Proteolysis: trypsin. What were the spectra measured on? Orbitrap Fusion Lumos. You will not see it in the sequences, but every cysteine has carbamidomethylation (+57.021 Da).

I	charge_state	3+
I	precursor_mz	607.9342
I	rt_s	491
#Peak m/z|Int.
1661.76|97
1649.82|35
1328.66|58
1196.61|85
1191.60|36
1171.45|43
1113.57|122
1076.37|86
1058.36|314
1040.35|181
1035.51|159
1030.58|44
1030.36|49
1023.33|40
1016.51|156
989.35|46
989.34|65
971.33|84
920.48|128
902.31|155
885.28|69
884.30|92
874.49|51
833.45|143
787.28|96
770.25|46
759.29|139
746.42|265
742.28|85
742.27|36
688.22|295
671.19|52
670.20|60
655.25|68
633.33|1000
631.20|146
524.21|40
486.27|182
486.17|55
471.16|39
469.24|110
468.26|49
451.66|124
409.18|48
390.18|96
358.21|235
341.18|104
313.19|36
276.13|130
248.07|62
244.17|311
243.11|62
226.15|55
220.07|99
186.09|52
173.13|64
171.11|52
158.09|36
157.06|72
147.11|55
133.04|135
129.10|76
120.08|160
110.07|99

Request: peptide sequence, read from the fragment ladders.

The precursor has m/z 607.9342 and charge 3+, which gives a neutral mass of 1820.781 Da.

y ladder from the C-terminus, baseline water + proton = 19.018:
y1 147.11: +128.09 = K
y2 244.17: +97.06 = P
y3 358.21: +114.04 = N
y4 486.27: +128.06 = Q
y5 633.33: +147.06 = F
y6 746.42: +113.09 = L/I
y7 833.45: +87.03 = S
y8 920.48: +87.03 = S
y9 1035.51: +115.03 = D
y? 1191.60: +156.09 = maybe R, or G + V; order not shown
y? 1328.66: +137.06 = H
y? 1661.76: +333.10 = maybe M(+15.99) + W; order not shown
Going from the last y ion to the whole peptide (MH+): 160.03 = C(+57.02)

The b series is read from the N-terminus and starts from a proton (1.007):
b2 248.07: +247.06 = maybe C(+57.02) + S; order not shown
b? 631.20: +383.13 = a gap (residues unknown)
b? 688.22: +57.02 = G
b? 787.28: +99.06 = V
b? 902.31: +115.03 = D
b? 989.35: +87.04 = S
b? 1076.37: +87.02 = S

Between the cleavages of b 248.07 and y 1661.76, by the precursor mass: 87.03 = S
Between the cleavages of b 248.07 and y 1328.66, by the precursor mass: 246.07 = maybe D + M; order not shown

Partial sequence: CS[gap 246.07]HGVDSSLFQNPK. Read L as L or I.

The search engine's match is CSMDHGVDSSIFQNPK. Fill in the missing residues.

- MD: calculated 246.067, observed 246.07
Whole peptide: calculated 1820.782 Da, measured 1820.781.

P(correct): 99%
Annotated peaks: {"147.11": "y1", "244.17": "y2", "358.21": "y3", "486.27": "y4", "633.33": "y5", "746.42": "y6", "833.45": "y7", "920.48": "y8", "1035.51": "y9", "1191.60": "y11", "1328.66": "y12", "1661.76": "y15", "248.07": "b2", "631.20": "b5", "688.22": "b6", "787.28": "b7", "902.31": "b8", "451.66": "b8++", "989.35": "b9", "1076.37": "b10", "129.10": "y1-H2O", "226.15": "y2-H2O", "341.18": "y3-NH3", "468.26": "y4-H2O", "469.24": "y4-NH3", "670.20": "b6-H2O", "884.30": "b8-H2O", "971.33": "b9-H2O", "486.17": "b9-H2O++", "1058.36": "b10-H2O", "1171.45": "b11-H2O", "133.04": "a1", "220.07": "a2", "759.29": "a7", "243.11": "internal-QN", "276.13": "internal-FQ", "390.18": "internal-FQN", "409.18": "internal-DHGV", "471.16": "internal-SMDH", "110.07": "imm. H", "120.08": "imm. F"}